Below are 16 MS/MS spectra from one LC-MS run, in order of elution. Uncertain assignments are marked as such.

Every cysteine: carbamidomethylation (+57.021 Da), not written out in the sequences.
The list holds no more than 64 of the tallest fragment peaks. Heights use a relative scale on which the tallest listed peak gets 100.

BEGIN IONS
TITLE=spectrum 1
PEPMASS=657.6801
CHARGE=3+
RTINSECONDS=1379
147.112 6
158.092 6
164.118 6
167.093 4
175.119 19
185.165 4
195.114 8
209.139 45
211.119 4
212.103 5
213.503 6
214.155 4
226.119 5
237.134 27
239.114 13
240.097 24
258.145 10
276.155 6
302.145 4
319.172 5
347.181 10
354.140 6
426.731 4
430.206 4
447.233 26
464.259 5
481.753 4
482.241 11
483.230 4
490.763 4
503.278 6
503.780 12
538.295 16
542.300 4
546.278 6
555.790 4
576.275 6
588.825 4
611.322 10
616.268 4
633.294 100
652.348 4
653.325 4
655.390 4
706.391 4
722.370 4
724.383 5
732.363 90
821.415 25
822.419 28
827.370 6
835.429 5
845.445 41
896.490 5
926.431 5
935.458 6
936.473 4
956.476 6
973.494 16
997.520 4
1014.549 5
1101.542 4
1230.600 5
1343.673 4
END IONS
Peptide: unidentified

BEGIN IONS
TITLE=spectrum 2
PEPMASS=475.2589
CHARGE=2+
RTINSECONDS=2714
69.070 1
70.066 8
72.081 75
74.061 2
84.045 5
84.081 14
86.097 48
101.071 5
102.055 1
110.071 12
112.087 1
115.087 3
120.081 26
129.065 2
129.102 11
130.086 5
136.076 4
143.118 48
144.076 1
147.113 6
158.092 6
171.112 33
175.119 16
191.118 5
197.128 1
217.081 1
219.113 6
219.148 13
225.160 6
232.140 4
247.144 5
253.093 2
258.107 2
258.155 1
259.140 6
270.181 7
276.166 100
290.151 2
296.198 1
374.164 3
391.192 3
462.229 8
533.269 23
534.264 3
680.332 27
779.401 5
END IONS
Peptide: GLVFAADTR 99%
Molecular formula: C42H68N12O13
Theoretical neutral mass: 948.5029 Da
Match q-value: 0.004
Cleavage: one end was not made by the enzyme
Interpreted peaks: {"175.119": "y1", "276.166": "y2", "391.192": "y3", "462.229": "y4", "533.269": "y5", "680.332": "y6", "779.401": "y7", "171.112": "b2", "270.181": "b3", "158.092": "y1-17", "258.155": "y2-18", "259.140": "y2-17", "374.164": "y3-17", "143.118": "a2", "191.118": "int FA-28", "217.081": "int DT", "219.113": "int FA", "219.148": "int VF-28", "247.144": "int VF", "258.107": "int AAD", "290.151": "int FAA", "72.081": "immonium V", "74.061": "immonium T", "86.097": "immonium L/I", "112.087": "immonium R-17", "120.081": "immonium F"}

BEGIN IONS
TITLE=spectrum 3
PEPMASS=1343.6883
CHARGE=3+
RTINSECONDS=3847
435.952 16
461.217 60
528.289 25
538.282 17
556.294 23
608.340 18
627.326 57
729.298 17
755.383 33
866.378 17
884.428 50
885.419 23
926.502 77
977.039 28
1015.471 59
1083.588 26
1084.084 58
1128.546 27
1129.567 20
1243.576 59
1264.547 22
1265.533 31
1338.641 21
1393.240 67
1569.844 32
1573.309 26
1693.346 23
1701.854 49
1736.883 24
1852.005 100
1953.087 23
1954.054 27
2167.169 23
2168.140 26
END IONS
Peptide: IGTFHAQEMIDYGSNVVGGVTPGKGGTSHLGRPVFNTVK picked at isotope +1 90%
Molecular formula: C178H279N51O54S
Theoretical neutral mass: 4027.0374 Da
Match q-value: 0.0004
Interpreted peaks: {"608.340": "y5", "1569.844": "y15", "1852.005": "y18", "926.502": "y18^2+", "1953.087": "y19", "977.039": "y19^2+", "1083.588": "y22^2+", "1393.240": "y28^2+", "1736.883": "y34^2+", "556.294": "b5", "627.326": "b6", "755.383": "b7", "884.428": "b8", "1015.471": "b9", "1128.546": "b10", "1243.576": "b11", "538.282": "b5-18", "1701.854": "b34-18^2+", "528.289": "a5", "1084.084": "y22^2+ M+1"}

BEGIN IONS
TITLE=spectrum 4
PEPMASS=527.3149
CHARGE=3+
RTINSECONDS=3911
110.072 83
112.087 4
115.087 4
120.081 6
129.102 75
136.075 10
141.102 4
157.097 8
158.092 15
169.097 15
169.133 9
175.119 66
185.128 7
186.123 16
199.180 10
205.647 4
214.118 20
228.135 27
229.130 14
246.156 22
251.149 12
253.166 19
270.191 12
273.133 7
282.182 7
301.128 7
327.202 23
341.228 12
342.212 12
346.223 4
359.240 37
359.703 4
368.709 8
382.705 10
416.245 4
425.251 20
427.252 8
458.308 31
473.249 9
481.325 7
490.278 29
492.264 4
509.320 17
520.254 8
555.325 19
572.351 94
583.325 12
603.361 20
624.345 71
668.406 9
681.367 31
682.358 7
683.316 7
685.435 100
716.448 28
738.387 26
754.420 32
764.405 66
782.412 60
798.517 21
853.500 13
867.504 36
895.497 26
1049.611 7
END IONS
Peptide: IRAPADGTILNVLGR(me) 30%
Interpreted peaks: {"246.156": "y2", "359.240": "y3", "458.308": "y4", "572.351": "y5", "685.435": "y6", "798.517": "y7", "270.191": "b2", "341.228": "b3", "509.320": "b5", "624.345": "b6", "681.367": "b7", "782.412": "b8", "895.497": "b9", "229.130": "y2-17", "342.212": "y3-17", "555.325": "y5-17", "668.406": "y6-17", "253.166": "b2-17", "764.405": "b8-18", "382.705": "b8-18^2+", "481.325": "a5", "754.420": "a8", "867.504": "a9", "141.102": "int AP-28", "169.097": "int AP", "186.123": "int NV-28", "214.118": "int NV", "228.135": "int LN", "327.202": "int LNV", "112.087": "immonium R-17"}

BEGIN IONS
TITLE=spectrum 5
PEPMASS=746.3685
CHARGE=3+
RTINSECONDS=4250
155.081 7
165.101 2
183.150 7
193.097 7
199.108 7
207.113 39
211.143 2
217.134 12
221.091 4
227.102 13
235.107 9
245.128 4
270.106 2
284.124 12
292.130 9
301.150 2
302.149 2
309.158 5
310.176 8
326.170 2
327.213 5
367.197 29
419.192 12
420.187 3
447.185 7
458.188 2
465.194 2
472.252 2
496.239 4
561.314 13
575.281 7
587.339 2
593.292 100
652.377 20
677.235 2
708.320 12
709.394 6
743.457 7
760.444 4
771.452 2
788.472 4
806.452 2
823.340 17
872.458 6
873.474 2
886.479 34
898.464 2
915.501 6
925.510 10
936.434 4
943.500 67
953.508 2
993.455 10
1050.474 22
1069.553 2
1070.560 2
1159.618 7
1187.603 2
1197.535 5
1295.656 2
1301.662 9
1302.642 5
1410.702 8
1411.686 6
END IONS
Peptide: unidentified

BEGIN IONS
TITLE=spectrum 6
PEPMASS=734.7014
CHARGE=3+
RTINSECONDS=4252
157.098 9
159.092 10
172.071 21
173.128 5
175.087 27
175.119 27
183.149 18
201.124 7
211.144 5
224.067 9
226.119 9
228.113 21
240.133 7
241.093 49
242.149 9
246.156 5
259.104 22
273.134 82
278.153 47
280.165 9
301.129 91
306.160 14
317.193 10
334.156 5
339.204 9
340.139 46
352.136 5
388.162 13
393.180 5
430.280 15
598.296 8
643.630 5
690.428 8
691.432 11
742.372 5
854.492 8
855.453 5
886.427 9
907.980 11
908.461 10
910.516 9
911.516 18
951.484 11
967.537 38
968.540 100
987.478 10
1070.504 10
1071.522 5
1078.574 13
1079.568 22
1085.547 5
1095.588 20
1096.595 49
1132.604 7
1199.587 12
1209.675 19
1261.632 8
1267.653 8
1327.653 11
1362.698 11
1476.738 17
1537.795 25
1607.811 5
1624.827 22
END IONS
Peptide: unknown

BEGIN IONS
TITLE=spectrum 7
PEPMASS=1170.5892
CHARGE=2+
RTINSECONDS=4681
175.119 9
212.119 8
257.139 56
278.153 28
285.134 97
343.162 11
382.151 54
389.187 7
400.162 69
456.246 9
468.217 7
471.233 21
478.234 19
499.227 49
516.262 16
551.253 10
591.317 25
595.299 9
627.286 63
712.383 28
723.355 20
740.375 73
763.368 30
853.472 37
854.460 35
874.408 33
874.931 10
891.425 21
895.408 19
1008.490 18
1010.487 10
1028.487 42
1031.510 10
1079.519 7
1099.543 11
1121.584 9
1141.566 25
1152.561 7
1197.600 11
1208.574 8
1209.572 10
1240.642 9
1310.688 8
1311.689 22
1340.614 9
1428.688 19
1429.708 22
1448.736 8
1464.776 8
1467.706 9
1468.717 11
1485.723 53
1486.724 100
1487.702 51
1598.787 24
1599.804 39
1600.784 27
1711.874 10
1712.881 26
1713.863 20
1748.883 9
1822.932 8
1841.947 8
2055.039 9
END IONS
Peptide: HFDVQLIGGMVLHQGDIAEMK picked at isotope +2 99%
Molecular formula: C103H164N28O30S2
Theoretical neutral mass: 2337.1610 Da
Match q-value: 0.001
Interpreted peaks: {"278.153": "y2", "478.234": "y4", "591.317": "y5", "763.368": "y7", "891.425": "y8", "1028.487": "y9", "1141.566": "y10", "1240.642": "y11", "1428.688": "y13", "1485.723": "y14", "1598.787": "y15", "1711.874": "y16", "285.134": "b2", "400.162": "b3", "499.227": "b4", "627.286": "b5", "740.375": "b6", "853.472": "b7", "1197.600": "b11", "1310.688": "b12", "389.187": "y3-18", "874.408": "y8-17", "1010.487": "y9-18", "1467.706": "y14-18", "1468.717": "y14-17", "1822.932": "y17-17", "382.151": "b3-18", "723.355": "b6-17", "257.139": "a2", "471.233": "a4", "712.383": "a6", "343.162": "int DVQ", "456.246": "int DVQL", "1311.689": "b12 M+1", "1486.724": "y14 M+1", "1599.804": "y15 M+1", "1712.881": "y16 M+1"}

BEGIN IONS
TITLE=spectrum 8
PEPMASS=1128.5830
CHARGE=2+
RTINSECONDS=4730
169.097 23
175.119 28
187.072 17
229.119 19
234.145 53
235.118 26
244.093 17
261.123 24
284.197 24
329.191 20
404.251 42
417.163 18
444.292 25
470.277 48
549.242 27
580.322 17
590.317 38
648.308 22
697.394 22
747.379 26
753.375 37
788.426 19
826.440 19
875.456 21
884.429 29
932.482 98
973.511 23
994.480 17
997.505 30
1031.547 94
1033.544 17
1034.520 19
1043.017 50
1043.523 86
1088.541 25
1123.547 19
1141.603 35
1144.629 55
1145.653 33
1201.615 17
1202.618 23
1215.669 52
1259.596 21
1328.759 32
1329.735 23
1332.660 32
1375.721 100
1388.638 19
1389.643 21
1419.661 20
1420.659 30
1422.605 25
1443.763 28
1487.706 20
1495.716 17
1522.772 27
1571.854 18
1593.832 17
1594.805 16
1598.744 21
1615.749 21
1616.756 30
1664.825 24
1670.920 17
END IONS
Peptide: VAPPFKQVEFDIMYGEGISK picked at isotope +1 99%
Molecular formula: C105H159N23O30S
Theoretical neutral mass: 2254.1344 Da
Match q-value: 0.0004
Interpreted peaks: {"234.145": "y2", "404.251": "y4", "590.317": "y6", "753.375": "y7", "884.429": "y8", "997.505": "y9", "1259.596": "y11", "1388.638": "y12", "1487.706": "y13", "1615.749": "y14", "994.480": "y17^2+", "1043.017": "y18^2+", "1598.744": "y14-17", "1034.520": "y18-17^2+", "244.093": "int GEG", "470.277": "int PPFK", "1043.523": "y18^2+ M+1", "1389.643": "y12 M+1", "1616.756": "y14 M+1"}

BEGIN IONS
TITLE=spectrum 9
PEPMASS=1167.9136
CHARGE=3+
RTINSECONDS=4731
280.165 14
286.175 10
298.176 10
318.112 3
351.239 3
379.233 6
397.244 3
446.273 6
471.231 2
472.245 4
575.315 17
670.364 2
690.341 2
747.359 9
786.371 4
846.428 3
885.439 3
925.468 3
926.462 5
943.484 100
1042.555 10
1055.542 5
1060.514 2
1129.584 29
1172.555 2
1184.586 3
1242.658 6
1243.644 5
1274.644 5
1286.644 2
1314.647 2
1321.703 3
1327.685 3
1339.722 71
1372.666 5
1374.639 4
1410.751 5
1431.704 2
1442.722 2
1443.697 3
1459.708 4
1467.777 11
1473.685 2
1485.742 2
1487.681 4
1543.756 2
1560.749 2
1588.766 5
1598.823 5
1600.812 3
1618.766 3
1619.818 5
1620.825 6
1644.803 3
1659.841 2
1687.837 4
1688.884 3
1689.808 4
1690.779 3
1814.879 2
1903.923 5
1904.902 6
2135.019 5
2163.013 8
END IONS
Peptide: no peptide assigned

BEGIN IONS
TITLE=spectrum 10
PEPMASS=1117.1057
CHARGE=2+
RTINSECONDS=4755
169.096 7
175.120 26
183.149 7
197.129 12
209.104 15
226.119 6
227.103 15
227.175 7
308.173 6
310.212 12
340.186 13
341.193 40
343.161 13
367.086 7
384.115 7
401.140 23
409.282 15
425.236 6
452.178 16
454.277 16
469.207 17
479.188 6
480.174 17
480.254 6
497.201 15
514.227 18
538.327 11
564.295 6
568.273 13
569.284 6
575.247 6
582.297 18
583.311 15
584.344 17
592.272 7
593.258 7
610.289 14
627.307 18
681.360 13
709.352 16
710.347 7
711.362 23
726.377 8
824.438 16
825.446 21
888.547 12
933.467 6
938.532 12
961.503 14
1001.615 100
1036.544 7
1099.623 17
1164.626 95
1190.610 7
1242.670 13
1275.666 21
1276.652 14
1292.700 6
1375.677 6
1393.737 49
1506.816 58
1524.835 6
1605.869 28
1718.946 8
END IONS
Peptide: GNNDLLVLTQPEIIQ(deam)EIHGK picked at isotope +1 90%
Molecular formula: C98H162N26O33
Theoretical neutral mass: 2231.1798 Da
Interpreted peaks: {"341.193": "y3", "454.277": "y4", "583.311": "y5", "825.446": "y7", "938.532": "y8", "1164.626": "y10", "1292.700": "y11", "1393.737": "y12", "1506.816": "y13", "1605.869": "y14", "1718.946": "y15", "401.140": "b4", "514.227": "b5", "627.307": "b6", "726.377": "b7", "1275.666": "y11-17", "384.115": "b4-17", "497.201": "b5-17", "610.289": "b6-17", "709.352": "b7-17", "1276.652": "b12-18", "226.119": "int QP", "227.103": "int PE", "227.175": "int LL", "308.173": "int IHG", "340.186": "int PEI", "343.161": "int NDL"}

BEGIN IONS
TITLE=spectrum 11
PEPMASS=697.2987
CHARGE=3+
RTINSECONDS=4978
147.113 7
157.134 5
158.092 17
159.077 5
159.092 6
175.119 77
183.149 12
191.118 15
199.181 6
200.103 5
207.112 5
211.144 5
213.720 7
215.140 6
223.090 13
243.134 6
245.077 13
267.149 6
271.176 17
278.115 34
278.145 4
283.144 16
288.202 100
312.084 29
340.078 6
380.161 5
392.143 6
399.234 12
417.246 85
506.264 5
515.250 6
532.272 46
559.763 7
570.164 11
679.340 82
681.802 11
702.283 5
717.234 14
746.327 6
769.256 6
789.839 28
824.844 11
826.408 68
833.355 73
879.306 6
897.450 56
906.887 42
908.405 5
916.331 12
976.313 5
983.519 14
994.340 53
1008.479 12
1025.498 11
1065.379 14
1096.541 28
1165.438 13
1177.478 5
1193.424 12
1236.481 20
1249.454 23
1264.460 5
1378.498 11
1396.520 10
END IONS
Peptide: GGYFSSEEDAQAFFDEIR plus a sodium ion in place of a proton (+21.982 Da), site not determined 90%
Interpreted peaks: {"175.119": "y1", "288.202": "y2", "417.246": "y3", "532.272": "y4", "679.340": "y5", "826.408": "y6", "897.450": "y7", "1025.498": "y8", "1096.541": "y9", "681.802": "y11^2+", "746.327": "y12^2+", "789.839": "y13^2+", "833.355": "y14^2+", "906.887": "y15^2+", "278.115": "b3", "994.340": "b9", "1065.379": "b10", "1193.424": "b11", "1264.460": "b12", "158.092": "y1-17", "271.176": "y2-17", "399.234": "y3-18", "515.250": "y4-17", "1008.479": "y8-17", "824.844": "y14-17^2+", "1165.438": "a11", "1236.481": "a12", "200.103": "int AQ", "215.140": "int EI-28", "243.134": "int EI", "245.077": "int DE", "392.143": "int FDE"}

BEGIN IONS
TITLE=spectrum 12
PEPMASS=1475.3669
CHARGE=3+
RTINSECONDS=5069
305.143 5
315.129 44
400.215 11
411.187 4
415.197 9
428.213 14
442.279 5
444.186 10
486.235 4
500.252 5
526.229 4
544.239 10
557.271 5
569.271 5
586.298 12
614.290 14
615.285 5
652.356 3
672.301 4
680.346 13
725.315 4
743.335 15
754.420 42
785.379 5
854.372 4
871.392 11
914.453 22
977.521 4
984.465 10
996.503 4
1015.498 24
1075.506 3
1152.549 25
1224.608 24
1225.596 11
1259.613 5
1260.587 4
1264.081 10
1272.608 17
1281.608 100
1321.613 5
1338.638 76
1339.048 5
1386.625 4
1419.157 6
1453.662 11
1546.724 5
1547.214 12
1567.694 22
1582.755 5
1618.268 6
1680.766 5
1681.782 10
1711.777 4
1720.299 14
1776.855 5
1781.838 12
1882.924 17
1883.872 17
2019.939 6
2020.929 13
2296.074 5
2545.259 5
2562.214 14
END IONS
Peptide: AQDLWEQIGFAAWASADPGIQFHTTINDWHTCPQSGPIR picked at isotope +2 95%
Molecular formula: C199H285N55O59S
Theoretical neutral mass: 4421.0712 Da
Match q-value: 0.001
Interpreted peaks: {"442.279": "y4", "754.420": "y7", "914.453": "y8", "1015.498": "y9", "1152.549": "y10", "1338.638": "y11", "1453.662": "y12", "1567.694": "y13", "1680.766": "y14", "1781.838": "y15", "2019.939": "y17", "2562.214": "y22", "1281.608": "y22^2+", "1546.724": "y27^2+", "315.129": "b3", "428.213": "b4", "614.290": "b5", "743.335": "b6", "871.392": "b7", "984.465": "b8", "1259.613": "b11", "1321.613": "y11-17", "1075.506": "y18-17^2+", "1272.608": "y22-18^2+", "411.187": "b4-17", "725.315": "b6-18", "854.372": "b7-17", "400.215": "a4", "586.298": "a5", "415.197": "int DLW", "444.186": "int WEQ", "544.239": "int DLWE", "557.271": "int LWEQ", "680.346": "int PGIQFH", "1547.214": "y27^2+ M+1", "1681.782": "y14 M+1", "2020.929": "y17 M+1"}

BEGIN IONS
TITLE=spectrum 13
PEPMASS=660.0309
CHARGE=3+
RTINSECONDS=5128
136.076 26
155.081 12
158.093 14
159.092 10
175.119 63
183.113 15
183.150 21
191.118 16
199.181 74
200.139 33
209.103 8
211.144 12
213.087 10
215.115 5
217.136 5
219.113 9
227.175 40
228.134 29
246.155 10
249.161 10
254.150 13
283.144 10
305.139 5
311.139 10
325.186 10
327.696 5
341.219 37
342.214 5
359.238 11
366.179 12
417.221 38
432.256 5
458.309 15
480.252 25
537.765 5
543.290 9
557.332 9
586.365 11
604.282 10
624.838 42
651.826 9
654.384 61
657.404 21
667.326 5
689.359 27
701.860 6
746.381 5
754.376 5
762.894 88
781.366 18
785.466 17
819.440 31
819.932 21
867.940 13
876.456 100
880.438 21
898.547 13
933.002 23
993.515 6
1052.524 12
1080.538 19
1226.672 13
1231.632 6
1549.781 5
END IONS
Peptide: ILNIFEGAAEIQAQVIAR plus a sodium ion in place of a proton (+21.982 Da), site not determined 90%
Interpreted peaks: {"175.119": "y1", "246.155": "y2", "359.238": "y3", "458.309": "y4", "586.365": "y5", "657.404": "y6", "785.466": "y7", "898.547": "y8", "1226.672": "y12", "689.359": "y13^2+", "762.894": "y14^2+", "819.440": "y15^2+", "876.456": "y16^2+", "933.002": "y17^2+", "227.175": "b2", "341.219": "b3", "1080.538": "b10", "158.093": "y1-17", "342.214": "y3-17", "754.376": "y14-17^2+", "867.940": "y16-17^2+", "199.181": "a2", "200.139": "int LN-28", "228.134": "int LN"}

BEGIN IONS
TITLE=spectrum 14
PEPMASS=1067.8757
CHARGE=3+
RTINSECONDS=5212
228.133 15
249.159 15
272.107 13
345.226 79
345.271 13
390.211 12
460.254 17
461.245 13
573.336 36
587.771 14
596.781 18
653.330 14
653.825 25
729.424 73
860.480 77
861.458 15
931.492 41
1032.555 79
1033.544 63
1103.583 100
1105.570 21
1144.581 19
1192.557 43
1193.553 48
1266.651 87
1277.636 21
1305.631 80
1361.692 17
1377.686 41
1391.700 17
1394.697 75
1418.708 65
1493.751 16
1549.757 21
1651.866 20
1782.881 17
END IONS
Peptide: unidentified

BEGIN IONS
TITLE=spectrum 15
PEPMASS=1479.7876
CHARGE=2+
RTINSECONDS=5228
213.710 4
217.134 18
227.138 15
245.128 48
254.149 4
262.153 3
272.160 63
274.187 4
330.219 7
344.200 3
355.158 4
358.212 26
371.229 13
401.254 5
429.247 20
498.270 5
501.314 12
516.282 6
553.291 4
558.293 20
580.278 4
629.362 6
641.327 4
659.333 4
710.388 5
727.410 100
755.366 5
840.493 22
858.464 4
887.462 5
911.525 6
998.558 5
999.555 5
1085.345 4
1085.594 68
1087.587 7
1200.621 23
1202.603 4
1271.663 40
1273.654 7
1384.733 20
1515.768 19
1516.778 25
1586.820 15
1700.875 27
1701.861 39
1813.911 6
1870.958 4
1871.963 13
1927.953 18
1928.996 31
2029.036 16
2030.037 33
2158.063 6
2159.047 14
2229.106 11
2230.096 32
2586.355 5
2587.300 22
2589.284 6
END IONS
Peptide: GAIIP(ox)FIAETGGINAMIADSSALPEQVVR picked at isotope +2 99%
Molecular formula: C130H214N34O42S
Theoretical neutral mass: 2955.5376 Da
Interpreted peaks: {"274.187": "y2", "501.314": "y4", "727.410": "y6", "840.493": "y7", "911.525": "y8", "998.558": "y9", "1085.594": "y10", "1200.621": "y11", "1271.663": "y12", "1384.733": "y13", "1515.768": "y14", "1586.820": "y15", "1700.875": "y16", "1870.958": "y18", "1927.953": "y19", "2029.036": "y20", "2158.063": "y21", "2229.106": "y22", "1871.963": "b19", "710.388": "y6-17", "227.138": "int IP(ox)", "254.149": "int SAL-18", "272.160": "int SAL", "355.158": "int PEQ", "999.555": "y9 M+1", "1516.778": "y14 M+1", "2030.037": "y20 M+1", "2230.096": "y22 M+1"}

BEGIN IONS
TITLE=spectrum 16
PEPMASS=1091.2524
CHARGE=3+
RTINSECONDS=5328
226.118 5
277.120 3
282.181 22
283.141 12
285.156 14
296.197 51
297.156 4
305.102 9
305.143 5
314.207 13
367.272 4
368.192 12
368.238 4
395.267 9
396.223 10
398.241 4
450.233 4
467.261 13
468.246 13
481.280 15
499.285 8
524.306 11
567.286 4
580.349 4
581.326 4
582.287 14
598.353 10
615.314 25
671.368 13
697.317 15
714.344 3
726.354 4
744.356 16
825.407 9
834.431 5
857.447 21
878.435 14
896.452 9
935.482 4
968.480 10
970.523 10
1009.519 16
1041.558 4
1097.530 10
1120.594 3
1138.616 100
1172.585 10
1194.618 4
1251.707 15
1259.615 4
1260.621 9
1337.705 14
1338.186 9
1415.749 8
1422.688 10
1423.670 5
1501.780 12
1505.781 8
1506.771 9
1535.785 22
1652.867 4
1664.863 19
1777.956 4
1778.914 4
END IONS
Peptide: VTIVNAPGAGIADDKAIYSYIPAIIEFYTGK picked at isotope +1 90%
Molecular formula: C153H236N34O45
Theoretical neutral mass: 3269.7224 Da
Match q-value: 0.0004
Interpreted peaks: {"468.246": "y4", "615.314": "y5", "744.356": "y6", "857.447": "y7", "970.523": "y8", "1041.558": "y9", "1138.616": "y10", "1251.707": "y11", "1501.780": "y13", "1664.863": "y14", "1777.956": "y15", "1535.785": "y29^2+", "314.207": "b3", "598.353": "b6", "450.233": "y4-18", "726.354": "y6-18", "1120.594": "y10-18", "296.197": "b3-18", "395.267": "b4-18", "580.349": "b6-18", "581.326": "b6-17", "226.118": "int APG", "277.120": "int EF", "282.181": "int IPA", "283.141": "int NAP", "285.156": "int VNA", "297.156": "int APGA", "396.223": "int PGAGI", "398.241": "int IVNA", "467.261": "int PGAGIA", "524.306": "int PAIIE"}

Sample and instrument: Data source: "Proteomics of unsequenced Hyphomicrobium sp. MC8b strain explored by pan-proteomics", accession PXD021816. The biological material was derived from Hyphomicrobium sp. MC8b. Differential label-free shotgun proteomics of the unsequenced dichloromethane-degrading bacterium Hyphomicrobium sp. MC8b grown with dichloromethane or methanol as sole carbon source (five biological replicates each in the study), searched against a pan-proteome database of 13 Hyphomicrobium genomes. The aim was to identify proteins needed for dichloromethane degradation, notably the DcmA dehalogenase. Recorded for this sample: strain: MC8b; material: cells; medium: mineral minimal medium; time: exponential phase; genome: PRJEB40967. Digestion of the proteins employed trypsin. Mass spectrometer: Q Exactive HF.